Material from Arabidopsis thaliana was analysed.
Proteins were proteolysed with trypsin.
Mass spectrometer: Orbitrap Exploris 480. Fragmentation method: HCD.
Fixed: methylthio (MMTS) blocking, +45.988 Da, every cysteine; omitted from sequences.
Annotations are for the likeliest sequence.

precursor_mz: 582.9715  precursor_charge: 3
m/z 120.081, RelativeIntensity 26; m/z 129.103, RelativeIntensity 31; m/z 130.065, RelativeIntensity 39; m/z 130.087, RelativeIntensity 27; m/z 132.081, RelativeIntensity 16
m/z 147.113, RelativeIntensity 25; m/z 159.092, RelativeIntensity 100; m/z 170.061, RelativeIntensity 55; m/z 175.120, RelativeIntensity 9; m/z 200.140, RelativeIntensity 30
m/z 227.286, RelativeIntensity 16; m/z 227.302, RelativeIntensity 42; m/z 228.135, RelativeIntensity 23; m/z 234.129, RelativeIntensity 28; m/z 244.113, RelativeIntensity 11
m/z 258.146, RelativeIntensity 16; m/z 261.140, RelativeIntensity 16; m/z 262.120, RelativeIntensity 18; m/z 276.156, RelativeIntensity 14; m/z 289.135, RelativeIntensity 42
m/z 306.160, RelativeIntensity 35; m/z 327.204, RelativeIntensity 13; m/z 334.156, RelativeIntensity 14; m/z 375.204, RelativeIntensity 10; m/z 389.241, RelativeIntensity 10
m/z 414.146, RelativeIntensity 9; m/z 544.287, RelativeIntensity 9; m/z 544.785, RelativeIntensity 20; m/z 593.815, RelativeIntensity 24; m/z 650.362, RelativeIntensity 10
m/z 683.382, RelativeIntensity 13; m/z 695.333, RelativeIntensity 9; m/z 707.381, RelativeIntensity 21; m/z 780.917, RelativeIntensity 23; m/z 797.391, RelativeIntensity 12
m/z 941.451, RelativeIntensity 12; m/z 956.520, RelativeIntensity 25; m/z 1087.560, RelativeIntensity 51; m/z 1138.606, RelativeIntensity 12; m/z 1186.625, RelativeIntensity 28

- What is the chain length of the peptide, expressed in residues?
  Length: 15 residues.

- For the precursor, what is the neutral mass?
  From (m/z − 1.00728) × 3 we get 1745.893 Da.

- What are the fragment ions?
  - y1, 147.113
- y2, 276.156
- y3, 389.241
- y9, 956.520
- y10, 1087.560
- y10++, 544.287
- y11, 1186.625
- y11++, 593.815
- y12++, 650.362
- y13++, 707.381
- y14++, 780.917
- b2, 334.156
- y1-H2O, 129.103
- y1-NH3, 130.087
- y2-H2O, 258.146
- a2, 306.160
- int(NL-CO), 200.140
- int(NL), 228.135
- int(FN), 262.120
- int(NLV), 327.204
- int(FNL), 375.204
- Imm-F, 120.081
- Imm-W, 159.092

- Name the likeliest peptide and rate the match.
  WFNLVMGDRPAALEK
Reliability: 99%

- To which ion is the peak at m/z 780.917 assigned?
  mz=780.917; ion=y14++; description=the last 14 residues (FNLVMGDRPAALEK), charge 2+

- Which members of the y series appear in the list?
  y1, y2, y3, y9, y10, y11, y12, y13 and y14.